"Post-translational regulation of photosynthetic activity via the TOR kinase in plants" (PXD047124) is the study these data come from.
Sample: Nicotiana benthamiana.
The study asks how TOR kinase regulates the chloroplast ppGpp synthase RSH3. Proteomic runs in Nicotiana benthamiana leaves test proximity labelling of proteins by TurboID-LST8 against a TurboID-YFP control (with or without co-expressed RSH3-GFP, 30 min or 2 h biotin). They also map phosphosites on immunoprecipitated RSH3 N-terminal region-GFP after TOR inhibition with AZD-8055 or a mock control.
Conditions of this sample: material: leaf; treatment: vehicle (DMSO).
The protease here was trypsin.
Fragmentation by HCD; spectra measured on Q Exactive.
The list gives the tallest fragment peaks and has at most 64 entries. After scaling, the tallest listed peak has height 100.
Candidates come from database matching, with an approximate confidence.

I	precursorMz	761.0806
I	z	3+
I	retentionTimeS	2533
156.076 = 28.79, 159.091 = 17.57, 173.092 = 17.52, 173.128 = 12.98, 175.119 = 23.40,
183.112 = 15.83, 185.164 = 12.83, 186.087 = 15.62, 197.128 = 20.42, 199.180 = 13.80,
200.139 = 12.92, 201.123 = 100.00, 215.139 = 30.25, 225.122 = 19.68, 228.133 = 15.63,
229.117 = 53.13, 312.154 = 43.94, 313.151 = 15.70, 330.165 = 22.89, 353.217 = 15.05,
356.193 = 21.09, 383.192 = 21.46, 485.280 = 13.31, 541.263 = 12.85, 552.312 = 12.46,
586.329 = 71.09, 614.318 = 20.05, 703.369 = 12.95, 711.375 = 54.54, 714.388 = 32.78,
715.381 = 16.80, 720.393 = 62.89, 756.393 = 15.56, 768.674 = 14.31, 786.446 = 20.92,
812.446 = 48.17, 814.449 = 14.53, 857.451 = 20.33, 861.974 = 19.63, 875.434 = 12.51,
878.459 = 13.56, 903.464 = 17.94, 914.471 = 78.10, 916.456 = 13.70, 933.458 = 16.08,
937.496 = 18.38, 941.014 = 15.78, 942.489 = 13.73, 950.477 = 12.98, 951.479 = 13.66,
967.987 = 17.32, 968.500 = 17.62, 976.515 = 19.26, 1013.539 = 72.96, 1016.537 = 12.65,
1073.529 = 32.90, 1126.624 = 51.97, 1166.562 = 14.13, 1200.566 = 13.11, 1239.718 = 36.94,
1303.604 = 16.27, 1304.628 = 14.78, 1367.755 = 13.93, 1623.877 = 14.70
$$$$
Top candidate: DLTAGTVGGAAQLIVGHPFDTIK 0.99
Chemical formula: C102H165N27O32
Mass error: +3.8 ppm
Explained intensity: 52%
Bonds covered: 13 of 22
Measured neutral mass: 2280.220 Da
Order taken from the database: D1-L2, G5-T6, G8-A11, P18-F19, D20-K23
Peak annotations:
ion	m/z
y_6	720.393
y_7 +H	857.451
y_9 +VG	1013.539
y_10 +I	1126.624
y_11 +L	1239.718
y_16	1623.877
y_16++	812.446
y_17++ +V	861.974
y_19++ +GT	941.014
y_20++ +A	976.515
b_2 +DL	229.117
b_3 +T	330.165
b_11	914.471
b_15	1367.755
b_19++	903.464
y_6-NH3	703.369
b_3-H2O	312.154
b_4-H2O	383.192
b_6-H2O	541.263
a_2	201.123
int TA	173.092
int GGA	186.087
int LT-H2O	197.128
int LT	215.139